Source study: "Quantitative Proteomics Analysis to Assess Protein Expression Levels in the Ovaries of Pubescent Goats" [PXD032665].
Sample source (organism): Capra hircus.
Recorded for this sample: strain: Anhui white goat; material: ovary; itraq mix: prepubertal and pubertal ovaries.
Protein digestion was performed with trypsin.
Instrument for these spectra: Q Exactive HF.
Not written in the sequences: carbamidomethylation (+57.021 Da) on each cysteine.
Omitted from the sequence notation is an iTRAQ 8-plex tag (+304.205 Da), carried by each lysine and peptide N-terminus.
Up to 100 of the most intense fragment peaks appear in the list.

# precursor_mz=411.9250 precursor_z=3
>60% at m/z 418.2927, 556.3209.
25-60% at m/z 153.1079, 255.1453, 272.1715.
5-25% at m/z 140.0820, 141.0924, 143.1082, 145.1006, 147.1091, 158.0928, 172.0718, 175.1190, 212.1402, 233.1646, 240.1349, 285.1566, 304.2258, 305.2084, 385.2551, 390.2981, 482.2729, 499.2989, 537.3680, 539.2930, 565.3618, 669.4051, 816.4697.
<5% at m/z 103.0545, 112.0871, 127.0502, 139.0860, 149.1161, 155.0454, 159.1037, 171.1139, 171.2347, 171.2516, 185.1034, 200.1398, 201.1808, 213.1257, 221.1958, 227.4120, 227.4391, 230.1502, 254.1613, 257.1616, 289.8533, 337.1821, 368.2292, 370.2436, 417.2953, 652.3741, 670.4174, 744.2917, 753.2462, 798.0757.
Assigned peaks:
* 112.0871 = R-NH3 immonium
* 158.0928 = y1-NH3
* 171.1139 = int(IG)
* 172.0718 = int(GN)
* 175.1190 = y1
* 254.1613 = y2-H2O
* 255.1453 = y2-NH3
* 272.1715 = y2
* 285.1566 = int(IGN)
* 368.2292 = y3-NH3
* 385.2551 = y3
* 390.2981 = a1
* 418.2927 = b1
* 482.2729 = y4-NH3
* 499.2989 = y4
* 537.3680 = a2
* 539.2930 = y5-NH3
* 556.3209 = y5
* 565.3618 = b2
* 652.3741 = y6-NH3
* 669.4051 = y6
* 816.4697 = y7
Sequence: LFIGNLPR
Chance of being right: 0.99
Monoisotopic mass: 1232.7548 Da; Precursor mass error: -1.3 ppm; Share of listed intensity explained: 69%; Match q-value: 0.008; Order taken from the database: none